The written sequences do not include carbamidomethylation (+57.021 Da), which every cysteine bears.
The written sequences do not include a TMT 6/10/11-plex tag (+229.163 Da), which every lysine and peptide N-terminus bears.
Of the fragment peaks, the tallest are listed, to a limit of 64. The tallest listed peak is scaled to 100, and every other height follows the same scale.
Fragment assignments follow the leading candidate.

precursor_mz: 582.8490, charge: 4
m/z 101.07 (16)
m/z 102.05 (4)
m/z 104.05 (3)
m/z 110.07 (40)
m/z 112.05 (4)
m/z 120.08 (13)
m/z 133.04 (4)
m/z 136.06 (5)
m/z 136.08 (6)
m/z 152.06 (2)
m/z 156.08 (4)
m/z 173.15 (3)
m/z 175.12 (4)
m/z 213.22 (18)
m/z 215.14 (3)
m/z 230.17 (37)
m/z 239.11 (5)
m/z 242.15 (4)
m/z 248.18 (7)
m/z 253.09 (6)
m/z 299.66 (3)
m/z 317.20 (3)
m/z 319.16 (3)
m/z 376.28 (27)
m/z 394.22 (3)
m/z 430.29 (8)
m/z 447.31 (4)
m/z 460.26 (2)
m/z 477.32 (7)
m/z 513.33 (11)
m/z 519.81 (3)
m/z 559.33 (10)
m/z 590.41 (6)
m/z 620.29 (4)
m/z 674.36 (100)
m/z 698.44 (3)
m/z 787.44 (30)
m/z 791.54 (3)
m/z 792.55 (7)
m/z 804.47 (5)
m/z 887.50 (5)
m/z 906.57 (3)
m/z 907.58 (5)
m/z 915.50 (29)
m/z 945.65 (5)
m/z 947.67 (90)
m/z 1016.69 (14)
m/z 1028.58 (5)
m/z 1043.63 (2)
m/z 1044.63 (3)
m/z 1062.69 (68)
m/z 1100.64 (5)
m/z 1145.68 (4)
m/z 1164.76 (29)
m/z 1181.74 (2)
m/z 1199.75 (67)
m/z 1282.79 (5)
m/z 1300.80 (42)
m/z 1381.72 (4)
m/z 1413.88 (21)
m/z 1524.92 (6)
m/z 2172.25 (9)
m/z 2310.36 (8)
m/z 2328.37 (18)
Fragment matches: 101.07 -> Imm-Q; 102.05 -> Imm-E; 110.07 -> Imm-H; 215.14 -> LT internal; 230.17 -> tag ion; 239.11 -> TH internal; 242.15 -> LQ internal; 253.09 -> HN(+0.98) internal; 317.20 -> b1; 376.28 -> y1; 430.29 -> b2; 477.32 -> y2; 559.33 -> b3; 590.41 -> y3; 674.36 -> b4; 698.44 -> y8-H2O++; 787.44 -> b5; 887.50 -> a6; 915.50 -> b6; 947.67 -> y4; 1028.58 -> b7; 1062.69 -> y5; 1181.74 -> y6-H2O; 1199.75 -> y6; 1282.79 -> y7-H2O; 1300.80 -> y7; 1381.72 -> b10; 1413.88 -> y8; 1524.92 -> y9-NH3; 2328.37 -> parent
First choice: SLEDLQLTHN(+0.98)KITK - near certain
Modified residues: deamidation on N10 | Chemical formula: C95[13C]12H181N22[15N]3O31 | Monoisotopic mass: 2327.3669 Da | Share of listed intensity explained: 76% | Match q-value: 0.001 | Neutral mass: 2327.367 Da | Residues the ladder does not order: none

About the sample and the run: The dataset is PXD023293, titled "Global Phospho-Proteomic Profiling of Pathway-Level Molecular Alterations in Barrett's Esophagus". Species: Homo sapiens. The sample: material: esophageal biopsy; multiplexed: Barrett's esophagus, paired adjacent normal and non-Barrett's control biopsies. Enzyme used for proteolysis: trypsin. The instrument was Q Exactive HF-X. The peak lists were processed by MaxQuant, which moves fragments of known charge to their 1+ m/z.